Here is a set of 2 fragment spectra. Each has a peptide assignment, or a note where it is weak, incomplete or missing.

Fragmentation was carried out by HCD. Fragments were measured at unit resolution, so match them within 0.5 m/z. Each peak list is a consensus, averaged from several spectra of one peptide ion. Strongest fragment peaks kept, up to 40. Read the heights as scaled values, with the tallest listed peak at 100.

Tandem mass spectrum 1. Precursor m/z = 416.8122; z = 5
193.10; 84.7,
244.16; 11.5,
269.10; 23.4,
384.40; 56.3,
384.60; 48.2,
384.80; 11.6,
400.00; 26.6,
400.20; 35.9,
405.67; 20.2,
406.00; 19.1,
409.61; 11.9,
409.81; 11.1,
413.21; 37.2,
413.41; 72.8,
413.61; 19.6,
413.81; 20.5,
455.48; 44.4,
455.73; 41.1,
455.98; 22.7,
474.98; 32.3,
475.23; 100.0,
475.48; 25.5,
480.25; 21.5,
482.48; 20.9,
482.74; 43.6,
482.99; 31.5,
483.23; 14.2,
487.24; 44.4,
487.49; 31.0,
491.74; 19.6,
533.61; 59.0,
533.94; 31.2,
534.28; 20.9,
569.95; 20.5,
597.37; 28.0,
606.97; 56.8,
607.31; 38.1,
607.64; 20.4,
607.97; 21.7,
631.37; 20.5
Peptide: VGYMHWYQQK[Hex]PGKAPK
Match probability: 55%
Competing matches: VGYMHWYQQKPGK[Hex]APK, probability 5%
The fragments leave the site open.
Labelled peaks, taking the likeliest candidate:
193.10; 84.7 = ?,
244.16; 11.5 = y2,
269.10; 23.4 = ?,
384.40; 56.3 = ?,
384.60; 48.2 = ?,
384.80; 11.6 = ?,
400.00; 26.6 = ?,
400.20; 35.9 = ?,
405.67; 20.2 = ?,
406.00; 19.1 = ?,
409.61; 11.9 = ?,
409.81; 11.1 = ?,
413.21; 37.2 = ?,
413.41; 72.8 = prec-H2O^5,
413.61; 19.6 = ?,
413.81; 20.5 = ?,
455.48; 44.4 = ?,
455.73; 41.1 = ?,
455.98; 22.7 = ?,
474.98; 32.3 = ?,
475.23; 100.0 = ?,
475.48; 25.5 = ?,
480.25; 21.5 = ?,
482.48; 20.9 = ?,
482.74; 43.6 = ?,
482.99; 31.5 = ?,
483.23; 14.2 = y5-NH3,
487.24; 44.4 = ?,
487.49; 31.0 = ?,
491.74; 19.6 = ?,
533.61; 59.0 = b8^2,
533.94; 31.2 = ?,
534.28; 20.9 = ?,
569.95; 20.5 = ?,
597.37; 28.0 = y6 or b9^2,
606.97; 56.8 = ?,
607.31; 38.1 = ?,
607.64; 20.4 = ?,
607.97; 21.7 = ?,
631.37; 20.5 = ?

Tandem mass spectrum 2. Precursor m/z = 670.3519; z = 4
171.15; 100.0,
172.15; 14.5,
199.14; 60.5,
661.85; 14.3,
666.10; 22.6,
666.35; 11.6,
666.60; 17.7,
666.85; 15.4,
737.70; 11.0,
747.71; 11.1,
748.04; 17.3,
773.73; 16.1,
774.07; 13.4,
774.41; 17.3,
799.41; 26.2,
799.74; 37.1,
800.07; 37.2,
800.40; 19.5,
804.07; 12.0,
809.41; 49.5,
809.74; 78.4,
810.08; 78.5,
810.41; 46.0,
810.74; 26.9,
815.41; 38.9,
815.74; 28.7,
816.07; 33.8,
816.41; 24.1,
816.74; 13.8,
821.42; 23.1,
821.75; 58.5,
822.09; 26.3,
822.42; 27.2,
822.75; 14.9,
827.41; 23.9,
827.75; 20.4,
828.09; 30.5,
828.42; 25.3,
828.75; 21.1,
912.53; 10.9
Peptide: VVSVLTVLHQDWLNGKEYK[Hex]C[Carbamidomethyl]K
Match probability: 25%
Competing matches: VVSVLTVLHQDWLNGK[Hex]EYKC[Carbamidomethyl]K, probability 20%; VVSVLTVLHQDWLNGKEYKC[Carbamidomethyl]K[Hex], probability 15%
The fragments leave the site open.
Labelled peaks, taking the likeliest candidate:
171.15; 100.0 = a2,
172.15; 14.5 = ?,
199.14; 60.5 = b2,
661.85; 14.3 = ?,
666.10; 22.6 = prec-H2O^4,
666.35; 11.6 = ?,
666.60; 17.7 = ?,
666.85; 15.4 = ?,
737.70; 11.0 = ?,
747.71; 11.1 = ?,
748.04; 17.3 = ?,
773.73; 16.1 = ?,
774.07; 13.4 = ?,
774.41; 17.3 = ?,
799.41; 26.2 = ?,
799.74; 37.1 = ?,
800.07; 37.2 = ?,
800.40; 19.5 = ?,
804.07; 12.0 = ?,
809.41; 49.5 = ?,
809.74; 78.4 = ?,
810.08; 78.5 = ?,
810.41; 46.0 = ?,
810.74; 26.9 = ?,
815.41; 38.9 = ?,
815.74; 28.7 = ?,
816.07; 33.8 = ?,
816.41; 24.1 = ?,
816.74; 13.8 = ?,
821.42; 23.1 = ?,
821.75; 58.5 = ?,
822.09; 26.3 = ?,
822.42; 27.2 = b15-H2O^2,
822.75; 14.9 = ?,
827.41; 23.9 = ?,
827.75; 20.4 = y19^3,
828.09; 30.5 = ?,
828.42; 25.3 = ?,
828.75; 21.1 = ?,
912.53; 10.9 = ?